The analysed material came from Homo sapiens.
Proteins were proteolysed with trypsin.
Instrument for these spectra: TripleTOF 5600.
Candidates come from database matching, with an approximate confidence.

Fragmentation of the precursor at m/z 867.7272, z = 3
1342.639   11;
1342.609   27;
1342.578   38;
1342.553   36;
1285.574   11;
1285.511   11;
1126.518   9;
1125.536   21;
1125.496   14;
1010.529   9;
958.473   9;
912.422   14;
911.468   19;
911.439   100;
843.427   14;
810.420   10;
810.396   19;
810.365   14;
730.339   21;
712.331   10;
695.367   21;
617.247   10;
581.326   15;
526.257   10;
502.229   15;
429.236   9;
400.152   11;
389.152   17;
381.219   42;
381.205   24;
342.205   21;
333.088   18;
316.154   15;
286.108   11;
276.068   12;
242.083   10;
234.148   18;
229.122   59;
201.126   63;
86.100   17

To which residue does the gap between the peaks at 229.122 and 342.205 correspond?
The interval measures 113.083 and matches leucine or isoleucine (L/I), residue mass 113.084.

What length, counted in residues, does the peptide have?
Peptide length = 23 residues.

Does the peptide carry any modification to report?
Yes, list carbamidomethylation on C13.

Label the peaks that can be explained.
234.15  y2 +SK
381.22  y3 +F
581.33  y5 +SI
695.37  y6 +N
810.40  y7 +D
911.44  y8 +T
1010.53  y9 +V
1125.54  y10 +D
1285.57  y11 +C(+57.02)
1342.61  y12 +G
229.12  b2 +DL
342.21  b3 +L
429.24  b4 +S
730.34  b6 +DW
843.43  b7 +L
526.26  b5-H2O
712.33  b6-H2O
201.13  a2
276.07  int C(+57.02)D
316.15  int LSD
333.09  int GC(+57.02)D
502.23  int LSDW

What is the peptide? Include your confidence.
DLLSDWLDSTLGC(+57.02)DVTDNSIFSK
Reliability: 99%

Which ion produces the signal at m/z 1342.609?
m/z 1342.609, ion y12, the last 12 residues (GCDVTDNSIFSK), charge 1+.

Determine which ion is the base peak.
The signal at m/z 911.439 is annotated y8: the last 8 residues (TDNSIFSK), charge 1+.